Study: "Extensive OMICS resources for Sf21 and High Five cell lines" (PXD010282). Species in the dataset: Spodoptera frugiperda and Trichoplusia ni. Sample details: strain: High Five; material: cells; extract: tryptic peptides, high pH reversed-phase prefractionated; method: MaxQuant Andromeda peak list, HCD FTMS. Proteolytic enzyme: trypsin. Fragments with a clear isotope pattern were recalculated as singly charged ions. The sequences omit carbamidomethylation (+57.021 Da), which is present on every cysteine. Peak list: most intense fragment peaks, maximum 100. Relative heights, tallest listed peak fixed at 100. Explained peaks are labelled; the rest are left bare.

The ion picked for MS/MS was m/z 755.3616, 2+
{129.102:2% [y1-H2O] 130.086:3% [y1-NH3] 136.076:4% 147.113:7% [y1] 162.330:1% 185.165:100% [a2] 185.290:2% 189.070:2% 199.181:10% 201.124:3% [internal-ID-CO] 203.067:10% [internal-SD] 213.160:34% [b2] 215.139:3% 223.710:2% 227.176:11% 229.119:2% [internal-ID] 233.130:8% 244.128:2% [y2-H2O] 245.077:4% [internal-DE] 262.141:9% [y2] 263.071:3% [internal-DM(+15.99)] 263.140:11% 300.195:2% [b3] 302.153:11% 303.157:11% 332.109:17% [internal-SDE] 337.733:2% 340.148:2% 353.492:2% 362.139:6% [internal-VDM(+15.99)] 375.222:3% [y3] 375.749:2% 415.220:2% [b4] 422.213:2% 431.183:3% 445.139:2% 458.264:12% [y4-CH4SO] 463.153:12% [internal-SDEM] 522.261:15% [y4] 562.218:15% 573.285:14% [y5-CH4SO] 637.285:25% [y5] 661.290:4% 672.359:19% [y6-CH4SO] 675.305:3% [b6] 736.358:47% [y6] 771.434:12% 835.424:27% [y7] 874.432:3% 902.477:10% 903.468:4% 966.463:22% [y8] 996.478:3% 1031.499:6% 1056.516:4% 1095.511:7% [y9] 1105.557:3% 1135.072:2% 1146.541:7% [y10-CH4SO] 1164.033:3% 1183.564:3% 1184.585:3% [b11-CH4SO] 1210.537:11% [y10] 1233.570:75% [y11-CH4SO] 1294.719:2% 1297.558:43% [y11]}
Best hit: LVSDEMVVDM(+15.99)IDK (confidence 99%)
Modifications: oxidation on M10 | Chemical formula: C63H108N14O24S2 | Precursor mass error: -1.0 ppm | Intensity explained: 77% | Cleavages seen: 11 of 12 | Order not fixed by the main ion series: L1-V2